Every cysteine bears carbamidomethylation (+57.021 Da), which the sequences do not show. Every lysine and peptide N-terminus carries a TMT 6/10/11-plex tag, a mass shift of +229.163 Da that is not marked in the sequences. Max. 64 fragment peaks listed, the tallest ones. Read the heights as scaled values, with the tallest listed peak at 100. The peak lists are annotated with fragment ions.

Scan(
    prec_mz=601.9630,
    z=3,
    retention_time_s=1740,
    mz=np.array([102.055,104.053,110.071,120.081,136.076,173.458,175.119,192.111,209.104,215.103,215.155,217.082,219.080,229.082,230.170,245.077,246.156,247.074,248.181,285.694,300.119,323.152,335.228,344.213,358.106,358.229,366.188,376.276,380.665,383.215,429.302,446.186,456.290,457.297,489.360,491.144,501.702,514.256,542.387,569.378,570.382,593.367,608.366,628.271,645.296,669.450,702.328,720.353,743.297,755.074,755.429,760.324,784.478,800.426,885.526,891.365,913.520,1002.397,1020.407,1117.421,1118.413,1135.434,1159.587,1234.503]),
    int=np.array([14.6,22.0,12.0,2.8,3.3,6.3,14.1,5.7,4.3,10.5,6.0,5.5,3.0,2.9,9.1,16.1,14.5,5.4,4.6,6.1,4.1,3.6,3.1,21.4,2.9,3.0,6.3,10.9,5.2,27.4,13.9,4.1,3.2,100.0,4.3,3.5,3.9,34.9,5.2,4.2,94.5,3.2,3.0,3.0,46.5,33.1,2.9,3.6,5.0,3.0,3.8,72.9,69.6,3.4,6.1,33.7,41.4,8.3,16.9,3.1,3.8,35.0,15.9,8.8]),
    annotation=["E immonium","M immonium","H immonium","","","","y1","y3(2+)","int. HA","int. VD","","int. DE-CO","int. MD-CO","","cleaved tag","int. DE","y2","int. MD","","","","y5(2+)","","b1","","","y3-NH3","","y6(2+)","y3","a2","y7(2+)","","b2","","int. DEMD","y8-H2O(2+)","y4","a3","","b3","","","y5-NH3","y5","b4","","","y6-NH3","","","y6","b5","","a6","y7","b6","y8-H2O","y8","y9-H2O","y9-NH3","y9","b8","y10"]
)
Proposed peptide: NILVDEMDMMHAR
Confidence in the match: almost certain, 99%
Modified residues: only the fixed ones; Chemical formula: C72[13C]4H127N20[15N]O23S3; Monoisotopic mass: 1802.8680 Da; Error: -0.5 ppm; Explained intensity: 91%; Backbone bonds with an ion: 12 of 12; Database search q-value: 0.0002; From protein: IQ domain-containing protein N (IQCN, Q9H0B3); Position in protein: 93-105; Taxon: Homo sapiens; Measured neutral mass: 1802.867 Da

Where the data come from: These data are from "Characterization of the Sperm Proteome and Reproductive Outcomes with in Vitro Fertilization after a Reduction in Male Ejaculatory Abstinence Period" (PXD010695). The origin of the sample is Homo sapiens. Conditions of this sample: material: sperm from semen; clinical group: normal. Proteins were proteolysed with trypsin. Fragment spectra were generated by HCD and measured on Orbitrap Fusion.